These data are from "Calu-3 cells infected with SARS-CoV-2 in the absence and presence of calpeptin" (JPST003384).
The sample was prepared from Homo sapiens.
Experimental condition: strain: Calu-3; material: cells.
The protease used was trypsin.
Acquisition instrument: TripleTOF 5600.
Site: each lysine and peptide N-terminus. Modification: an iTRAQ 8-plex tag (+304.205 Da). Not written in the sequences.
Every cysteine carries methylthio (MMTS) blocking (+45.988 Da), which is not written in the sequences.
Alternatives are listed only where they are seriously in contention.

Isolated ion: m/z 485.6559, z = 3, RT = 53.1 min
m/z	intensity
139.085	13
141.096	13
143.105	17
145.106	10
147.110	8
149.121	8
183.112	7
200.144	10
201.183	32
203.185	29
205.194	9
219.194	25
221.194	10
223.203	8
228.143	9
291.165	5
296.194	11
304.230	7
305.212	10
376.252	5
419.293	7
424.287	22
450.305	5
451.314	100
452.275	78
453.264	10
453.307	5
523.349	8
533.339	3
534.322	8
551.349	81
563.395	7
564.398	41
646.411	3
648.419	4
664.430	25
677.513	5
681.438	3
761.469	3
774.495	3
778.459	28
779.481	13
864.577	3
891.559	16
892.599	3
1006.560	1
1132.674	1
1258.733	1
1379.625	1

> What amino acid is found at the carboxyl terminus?
It is lysine (K).

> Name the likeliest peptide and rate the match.
FVLNLIK
Posterior probability: 95%

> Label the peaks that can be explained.
305.212,cleaved tag
424.287,a1
451.314,y1
452.275,b1
523.349,a2
533.339,b2-H2O
551.349,b2
564.398,y2
646.411,b3-H2O
664.430,b3
774.495,y4-NH3
778.459,b4
891.559,b5

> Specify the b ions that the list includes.
b1, b2, b3, b4 and b5.

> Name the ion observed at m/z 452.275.
The identity of the m/z 452.275 peak is b1: the first residue (F), charge 1+.

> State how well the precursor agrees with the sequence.
Theory gives m/z 485.6567; the error is then -1.6 ppm.

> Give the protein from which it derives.
Ribosome biogenesis protein BRX1 homolog (BRIX1, Q8TDN6), residues 236 to 242.